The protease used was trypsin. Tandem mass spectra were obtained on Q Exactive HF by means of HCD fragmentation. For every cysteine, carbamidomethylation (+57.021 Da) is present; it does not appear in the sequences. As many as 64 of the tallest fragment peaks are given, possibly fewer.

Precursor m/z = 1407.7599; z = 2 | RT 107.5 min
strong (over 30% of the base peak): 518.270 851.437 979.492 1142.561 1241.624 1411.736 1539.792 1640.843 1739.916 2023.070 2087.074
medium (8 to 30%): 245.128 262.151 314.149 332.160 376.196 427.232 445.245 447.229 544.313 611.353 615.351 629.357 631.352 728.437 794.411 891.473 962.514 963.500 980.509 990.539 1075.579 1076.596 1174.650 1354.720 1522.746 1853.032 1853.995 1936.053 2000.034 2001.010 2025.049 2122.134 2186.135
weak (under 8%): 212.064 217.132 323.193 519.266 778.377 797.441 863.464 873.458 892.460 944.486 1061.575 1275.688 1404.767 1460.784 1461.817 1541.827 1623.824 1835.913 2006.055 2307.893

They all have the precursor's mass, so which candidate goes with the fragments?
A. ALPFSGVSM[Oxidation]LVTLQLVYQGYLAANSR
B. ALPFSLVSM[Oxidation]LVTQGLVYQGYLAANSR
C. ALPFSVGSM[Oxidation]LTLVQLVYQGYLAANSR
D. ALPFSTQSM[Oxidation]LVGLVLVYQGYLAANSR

Candidate B. Matched b and y ions by option: 12 for A, 25 for B, 13 for C and 12 for D.

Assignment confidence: 99%
Fragment annotation:
| m/z | ion |
|---|---|
| 245.128 | y2-17 |
| 262.151 | y2 |
| 314.149 | PFS-18 internal |
| 332.160 | PFS internal |
| 376.196 | y3 |
| 445.245 | LPFS internal |
| 447.229 | y4 |
| 518.270 | y5 |
| 544.313 | PFSLV internal |
| 611.353 | b6-18 |
| 629.357 | b6 |
| 631.352 | y6 |
| 728.437 | b7 |
| 794.411 | y7 |
| 797.441 | b8-18 |
| 851.437 | y8 |
| 944.486 | b9-18 |
| 962.514 | b9 |
| 979.492 | y9 |
| 1075.579 | b10 |
| 1142.561 | y10 |
| 1174.650 | b11 |
| 1241.624 | y11 |
| 1275.688 | b12 |
| 1354.720 | y12 |
| 1411.736 | y13 |
| 1460.784 | b14 |
| 1522.746 | y14-17 |
| 1539.792 | y14 |
| 1623.824 | y15-17 |
| 1640.843 | y15 |
| 1739.916 | y16 |
| 2000.034 | y18 |
| 2023.070 | y19-64 |
| 2087.074 | y19 |
| 2122.134 | y20-64 |
| 2186.135 | y20 |